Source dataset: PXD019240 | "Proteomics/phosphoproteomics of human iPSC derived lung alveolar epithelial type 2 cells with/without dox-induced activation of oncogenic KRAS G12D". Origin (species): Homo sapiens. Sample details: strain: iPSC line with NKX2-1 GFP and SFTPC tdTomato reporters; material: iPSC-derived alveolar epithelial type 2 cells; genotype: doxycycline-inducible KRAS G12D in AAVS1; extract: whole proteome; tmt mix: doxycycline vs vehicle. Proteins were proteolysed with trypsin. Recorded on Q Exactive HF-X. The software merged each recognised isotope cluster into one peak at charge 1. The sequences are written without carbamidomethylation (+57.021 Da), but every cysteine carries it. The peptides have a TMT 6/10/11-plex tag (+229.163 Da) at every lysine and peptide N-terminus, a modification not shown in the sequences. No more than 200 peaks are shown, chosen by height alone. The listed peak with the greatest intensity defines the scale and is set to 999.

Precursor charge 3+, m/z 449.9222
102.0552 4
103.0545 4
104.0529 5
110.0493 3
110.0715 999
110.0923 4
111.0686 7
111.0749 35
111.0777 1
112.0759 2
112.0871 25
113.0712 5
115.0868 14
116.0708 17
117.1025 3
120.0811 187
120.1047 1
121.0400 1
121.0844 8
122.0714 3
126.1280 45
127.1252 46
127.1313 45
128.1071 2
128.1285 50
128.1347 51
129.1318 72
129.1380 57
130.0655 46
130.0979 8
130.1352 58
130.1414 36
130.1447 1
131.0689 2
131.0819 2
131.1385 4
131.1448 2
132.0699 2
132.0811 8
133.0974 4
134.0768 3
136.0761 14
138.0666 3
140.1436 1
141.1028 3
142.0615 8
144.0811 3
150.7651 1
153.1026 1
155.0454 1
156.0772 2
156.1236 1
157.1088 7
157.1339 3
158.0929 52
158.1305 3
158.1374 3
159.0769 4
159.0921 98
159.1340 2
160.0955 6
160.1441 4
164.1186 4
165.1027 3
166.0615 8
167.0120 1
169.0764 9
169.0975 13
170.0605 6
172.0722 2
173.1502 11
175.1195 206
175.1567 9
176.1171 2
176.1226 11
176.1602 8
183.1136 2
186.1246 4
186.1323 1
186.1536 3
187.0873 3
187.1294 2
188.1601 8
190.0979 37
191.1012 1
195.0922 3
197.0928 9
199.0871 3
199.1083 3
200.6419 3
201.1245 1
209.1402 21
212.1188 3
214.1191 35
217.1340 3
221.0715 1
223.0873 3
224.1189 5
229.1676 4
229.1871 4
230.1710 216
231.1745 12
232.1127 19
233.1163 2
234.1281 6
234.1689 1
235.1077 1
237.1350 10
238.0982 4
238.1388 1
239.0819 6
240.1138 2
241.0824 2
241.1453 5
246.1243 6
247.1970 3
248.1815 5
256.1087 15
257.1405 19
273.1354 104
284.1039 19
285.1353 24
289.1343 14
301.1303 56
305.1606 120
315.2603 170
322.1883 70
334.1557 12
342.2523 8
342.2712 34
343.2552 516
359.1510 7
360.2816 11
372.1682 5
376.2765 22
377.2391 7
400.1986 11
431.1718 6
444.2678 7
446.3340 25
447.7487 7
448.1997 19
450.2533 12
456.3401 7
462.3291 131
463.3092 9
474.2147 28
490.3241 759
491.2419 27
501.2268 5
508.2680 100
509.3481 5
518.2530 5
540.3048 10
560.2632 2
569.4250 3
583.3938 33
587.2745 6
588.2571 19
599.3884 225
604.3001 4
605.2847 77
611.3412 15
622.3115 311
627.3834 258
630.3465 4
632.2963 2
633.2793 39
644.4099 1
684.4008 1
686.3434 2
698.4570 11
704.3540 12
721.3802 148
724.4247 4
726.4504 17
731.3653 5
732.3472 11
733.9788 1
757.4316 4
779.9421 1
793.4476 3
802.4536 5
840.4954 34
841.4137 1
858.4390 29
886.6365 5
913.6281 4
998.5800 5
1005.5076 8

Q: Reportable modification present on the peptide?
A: No reportable modification.

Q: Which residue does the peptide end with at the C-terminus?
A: Arginine, written R.

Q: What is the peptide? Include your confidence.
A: {"IFHVNWFR": "near certain, 99%"}

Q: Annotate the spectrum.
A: [(110.0715, "imm. H"), (490.3241, "b2"), (343.2552, "b1"), (622.3115, "y4"), (627.3834, "b3"), (599.3884, "a3"), (230.1710, "whole tag"), (175.1195, "y1"), (120.0811, "imm. F"), (315.2603, "a1"), (721.3802, "y5"), (462.3291, "a2"), (305.1606, "y2-17"), (273.1354, "int NW-28"), (508.2680, "y3"), (159.0921, "imm. W"), (605.2847, "y4-17"), (129.1318, "tag reporter"), (322.1883, "y2"), (130.1352, "tag reporter"), (129.1380, "tag reporter"), (301.1303, "int NW"), (158.0929, "y1-17"), (128.1347, "tag reporter"), (128.1285, "tag reporter"), (127.1252, "tag reporter"), (126.1280, "tag reporter"), (127.1313, "tag reporter"), (130.1414, "tag reporter"), (214.1191, "int VN"), (111.0749, "imm. H isotope"), (840.4954, "b5"), (858.4390, "y6"), (491.2419, "y3-17"), (112.0871, "imm. R-17"), (285.1353, "int FH"), (209.1402, "int HV-28"), (448.1997, "int NWF"), (257.1405, "int FH-28"), (726.4504, "b4"), (231.1745, "whole tag isotope"), (334.1557, "int WF"), (704.3540, "y5-17"), (400.1986, "int VNW"), (176.1226, "y1 isotope"), (698.4570, "a4"), (237.1350, "int HV"), (1005.5076, "y7"), (121.0844, "imm. F isotope"), (157.1088, "y1-18"), (160.0955, "imm. W isotope"), (246.1243, "y3-17^2"), (186.1246, "int VN-28"), (604.3001, "y4-18"), (131.1385, "tag reporter"), (131.1448, "tag reporter"), (841.4137, "y6-17"), (238.1388, "int HV isotope"), (130.1447, "tag reporter")]

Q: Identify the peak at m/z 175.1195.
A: That's y1 at m/z 175.1195, in other words the last residue (R), charge 1+.

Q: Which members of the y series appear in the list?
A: y1, y2, y3, y4, y5, y6 and y7.

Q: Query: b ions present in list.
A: b1, b2, b3, b4 and b5.